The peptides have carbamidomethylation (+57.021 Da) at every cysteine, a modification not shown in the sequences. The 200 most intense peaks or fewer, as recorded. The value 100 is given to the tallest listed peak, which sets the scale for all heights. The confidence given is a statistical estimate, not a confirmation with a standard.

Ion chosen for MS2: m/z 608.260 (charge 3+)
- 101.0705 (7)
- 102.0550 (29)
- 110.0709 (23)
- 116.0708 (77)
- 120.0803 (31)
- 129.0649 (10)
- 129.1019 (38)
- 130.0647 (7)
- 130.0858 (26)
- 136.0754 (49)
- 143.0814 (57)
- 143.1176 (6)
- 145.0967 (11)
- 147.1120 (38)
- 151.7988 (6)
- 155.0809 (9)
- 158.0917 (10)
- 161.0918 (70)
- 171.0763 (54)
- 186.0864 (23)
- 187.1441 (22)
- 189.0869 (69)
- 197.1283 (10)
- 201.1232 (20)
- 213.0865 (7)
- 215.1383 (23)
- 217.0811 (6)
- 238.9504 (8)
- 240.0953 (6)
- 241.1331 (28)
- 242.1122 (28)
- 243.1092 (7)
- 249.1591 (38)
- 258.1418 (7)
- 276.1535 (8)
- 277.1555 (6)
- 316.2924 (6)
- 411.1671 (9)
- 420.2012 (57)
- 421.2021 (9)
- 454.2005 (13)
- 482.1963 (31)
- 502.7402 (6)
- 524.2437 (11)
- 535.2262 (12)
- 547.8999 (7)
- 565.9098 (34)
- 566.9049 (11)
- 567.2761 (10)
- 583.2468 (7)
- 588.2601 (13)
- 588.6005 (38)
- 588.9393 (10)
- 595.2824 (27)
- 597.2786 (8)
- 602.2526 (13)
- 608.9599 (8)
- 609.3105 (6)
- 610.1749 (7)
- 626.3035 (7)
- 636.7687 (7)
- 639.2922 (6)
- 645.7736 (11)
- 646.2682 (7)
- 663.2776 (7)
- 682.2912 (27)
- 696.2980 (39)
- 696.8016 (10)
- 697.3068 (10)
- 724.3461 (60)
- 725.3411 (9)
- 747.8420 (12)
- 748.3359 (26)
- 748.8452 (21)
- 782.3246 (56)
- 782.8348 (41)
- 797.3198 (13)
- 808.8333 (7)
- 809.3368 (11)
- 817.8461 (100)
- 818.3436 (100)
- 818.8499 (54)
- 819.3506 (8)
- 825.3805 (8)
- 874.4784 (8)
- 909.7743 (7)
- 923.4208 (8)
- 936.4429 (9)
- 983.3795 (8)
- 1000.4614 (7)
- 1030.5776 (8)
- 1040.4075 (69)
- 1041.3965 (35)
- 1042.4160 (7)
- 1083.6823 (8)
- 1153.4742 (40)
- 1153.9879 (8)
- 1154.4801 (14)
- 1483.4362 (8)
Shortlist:
#1 STAGDTHLGGEDFDNRM: confident
Mods: none; Chemical formula: C73H111N23O30S; Calculated monoisotopic mass: 1821.7588 Da; Cleavages seen: 11 of 16; Neutral mass: 1821.758 Da; Order not shown by the fragments: S1-T2, G4-D5, G10-E11, N15-M17
Identified fragments:
101.07 → internal-AG-CO
102.06 → E immonium
110.07 → H immonium
120.08 → F immonium
129.06 → internal-AG
161.09 → a2
171.08 → b2-H2O
189.09 → b2
217.08 → internal-DT
242.11 → b3-H2O
420.20 → y3
421.20 → y3+i
535.23 → y4
602.25 → prec-H2O(3+)
636.77 → y11-H2O(2+)
645.77 → y11(2+)
682.29 → y5
696.30 → y12(2+)
696.80 → y12(2+)+i
697.31 → y12(2+)+2i
782.32 → y14(2+)
797.32 → y6
808.83 → y15-H2O(2+)
809.34 → y15-NH3(2+)
817.85 → y15(2+)
818.34 → y15(2+)+i
818.85 → y15(2+)+2i
819.35 → y15(2+)+3i
983.38 → y8
1040.41 → y9
1153.47 → y10
1154.48 → y10+i

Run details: The sample material stems from Homo sapiens. Sample conditions: material: colorectal tissue, microdissected cells (FFPE); clinical group: normal mucosa. Ion dissociation was performed by HCD.